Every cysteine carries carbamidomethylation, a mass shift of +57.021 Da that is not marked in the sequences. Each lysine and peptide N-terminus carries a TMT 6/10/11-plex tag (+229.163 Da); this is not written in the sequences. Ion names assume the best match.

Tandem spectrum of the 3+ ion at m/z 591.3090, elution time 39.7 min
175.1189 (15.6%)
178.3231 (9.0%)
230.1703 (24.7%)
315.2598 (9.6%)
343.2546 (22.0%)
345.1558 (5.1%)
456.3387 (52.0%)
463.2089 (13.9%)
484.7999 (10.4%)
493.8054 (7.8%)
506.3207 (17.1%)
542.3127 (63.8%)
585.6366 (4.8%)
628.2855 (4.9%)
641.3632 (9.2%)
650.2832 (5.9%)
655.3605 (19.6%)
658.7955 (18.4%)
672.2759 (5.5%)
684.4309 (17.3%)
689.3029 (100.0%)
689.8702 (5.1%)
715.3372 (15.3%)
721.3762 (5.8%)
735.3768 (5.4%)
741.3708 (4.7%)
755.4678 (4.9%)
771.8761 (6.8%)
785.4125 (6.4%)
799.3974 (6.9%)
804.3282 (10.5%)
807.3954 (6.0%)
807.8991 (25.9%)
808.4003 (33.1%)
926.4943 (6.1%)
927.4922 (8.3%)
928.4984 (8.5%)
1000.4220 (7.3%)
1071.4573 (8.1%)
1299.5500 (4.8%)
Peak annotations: 175.1189: y1+, 463.2089: y3+, 689.3029: y5+, 345.1558: y5++, 804.3282: y6+, 658.7955: y11++, 715.3372: y12++, 343.2546: b1+, 456.3387: b2+, 684.4309: b4+, 755.4678: b5+, 484.7999: b7++, 542.3127: b8++, 655.3605: b10++, 735.3768: b11++, 799.3974: b12++, 672.2759: y5-NH3+, 1000.4220: y8-NH3+, 1071.4573: y9-NH3+, 1299.5500: y11-NH3+, 650.2832: y11-NH3++, 315.2598: a1+, 585.6366: precursor-NH3+++, 628.2855: internal-PMAGRD, 230.1703: cleaved tag
Hits:
- ILPMAGRDPECQR (0.99)
Modified residues: only the fixed ones
Chemical formula: C71[13C]4H127N22[15N]O22S2
Calculated mass: 1770.9072 Da
Mass error: -1.1 ppm
Explained intensity: 74%
Bonds covered: 9 of 12
Source protein: RNA polymerase-associated protein LEO1 (LEO1, Q8WVC0)
Position in protein: 520-532
Precursor neutral mass: 1770.905 Da
Residues whose order the peaks leave open: P3-M4, G6-R7, P9-E10

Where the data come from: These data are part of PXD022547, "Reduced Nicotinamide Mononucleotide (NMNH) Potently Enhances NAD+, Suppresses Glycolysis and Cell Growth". The sample originates from Homo sapiens. Recorded for this sample: material: cultured cells. For digestion, trypsin was used. Instrument used: Orbitrap Fusion Lumos. Fragmentation used: HCD.